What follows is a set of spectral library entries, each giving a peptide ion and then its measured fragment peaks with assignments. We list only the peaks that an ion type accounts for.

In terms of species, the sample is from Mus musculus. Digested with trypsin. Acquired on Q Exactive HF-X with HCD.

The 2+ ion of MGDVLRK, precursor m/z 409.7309
72.081   118 [V immonium] | 84.081   388 [K-NH3 immonium] | 86.097   179 [L/I immonium] | 104.053   366 [M immonium] | 112.087   44 [R-NH3 immonium]
129.102   999 [y1-H2O] | 130.087   69 [y1-NH3] | 147.113   117 [y1] | 189.069   47 [b2] | 303.214   39 [y2]
304.096   51 [b3] | 344.211   55 [y6 2+] | 416.298   119 [y3] | 515.363   86 [y4] | 687.414   94 [y6]
Confidence: high, 99%